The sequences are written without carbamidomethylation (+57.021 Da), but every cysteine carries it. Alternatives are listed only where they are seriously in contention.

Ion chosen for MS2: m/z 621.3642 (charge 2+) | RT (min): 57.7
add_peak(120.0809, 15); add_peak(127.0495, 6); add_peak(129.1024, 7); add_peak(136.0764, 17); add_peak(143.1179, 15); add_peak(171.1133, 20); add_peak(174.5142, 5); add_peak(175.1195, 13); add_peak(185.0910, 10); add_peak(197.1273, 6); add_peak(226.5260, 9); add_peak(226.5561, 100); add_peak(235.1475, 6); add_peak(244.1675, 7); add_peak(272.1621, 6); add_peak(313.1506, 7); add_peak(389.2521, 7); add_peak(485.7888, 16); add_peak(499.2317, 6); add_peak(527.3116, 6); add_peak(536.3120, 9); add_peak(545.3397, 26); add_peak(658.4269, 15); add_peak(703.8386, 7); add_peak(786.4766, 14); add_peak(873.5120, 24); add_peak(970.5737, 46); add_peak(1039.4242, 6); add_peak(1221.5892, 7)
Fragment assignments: 175.1195 (y1), 389.2521 (y3), 545.3397 (y5), 658.4269 (y6), 786.4766 (y7), 873.5120 (y8), 970.5737 (y9), 485.7888 (y9(2+)), 536.3120 (y10(2+)), 171.1133 (b2), 272.1621 (b3), 527.3116 (y10-18(2+)), 143.1179 (a2), 244.1675 (a3), 185.0910 (int PS), 313.1506 (int PSQ)
Candidate: GLTPSQIGVTLR (confidence 99%)
Formula: C54H96N16O17
Theoretical neutral mass: 1240.7139 Da
Error: -0.1 ppm
Intensity explained: 55%
Backbone bonds with an ion: 8 of 11
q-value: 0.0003
Precursor neutral mass: 1240.714 Da
Order taken from the database: G1-L2, G8-V9, T10-L11

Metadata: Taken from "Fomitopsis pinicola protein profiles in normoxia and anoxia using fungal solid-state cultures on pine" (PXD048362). The specimen is from Fomitopsis pinicola. Proteins were proteolysed with trypsin. Note that the instrument was Orbitrap Exploris 480.